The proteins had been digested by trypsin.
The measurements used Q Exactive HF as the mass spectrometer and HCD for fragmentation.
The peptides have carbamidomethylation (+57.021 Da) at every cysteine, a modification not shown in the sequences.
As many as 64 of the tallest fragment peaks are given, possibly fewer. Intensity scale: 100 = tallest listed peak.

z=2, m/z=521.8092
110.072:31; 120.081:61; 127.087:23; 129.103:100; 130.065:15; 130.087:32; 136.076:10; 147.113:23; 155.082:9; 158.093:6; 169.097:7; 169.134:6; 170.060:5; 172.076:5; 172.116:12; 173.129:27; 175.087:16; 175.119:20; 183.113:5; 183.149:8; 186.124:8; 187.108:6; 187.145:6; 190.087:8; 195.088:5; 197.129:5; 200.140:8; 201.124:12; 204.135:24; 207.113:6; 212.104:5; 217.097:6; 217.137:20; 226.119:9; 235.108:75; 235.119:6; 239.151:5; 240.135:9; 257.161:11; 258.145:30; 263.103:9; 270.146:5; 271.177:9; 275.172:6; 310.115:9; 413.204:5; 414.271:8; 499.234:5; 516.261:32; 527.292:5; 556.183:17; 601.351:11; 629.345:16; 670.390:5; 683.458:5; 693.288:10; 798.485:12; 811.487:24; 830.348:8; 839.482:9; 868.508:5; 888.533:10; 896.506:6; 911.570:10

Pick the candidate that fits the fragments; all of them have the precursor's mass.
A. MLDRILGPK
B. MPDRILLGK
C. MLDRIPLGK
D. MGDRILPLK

The peptide is MLDRIPLGK (C).

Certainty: near certain
Peak annotations: 147.113 [y1]; 204.135 [y2]; 414.271 [y4]; 683.458 [y6]; 798.485 [y7]; 911.570 [y8]; 516.261 [b4]; 629.345 [b5]; 839.482 [b7]; 896.506 [b8]; 129.103 [y1-H2O]; 130.087 [y1-NH3]; 186.124 [y2-H2O]; 187.108 [y2-NH3]; 499.234 [b4-NH3]; 217.137 [a2]; 601.351 [a5]; 811.487 [a7]; 868.508 [a8]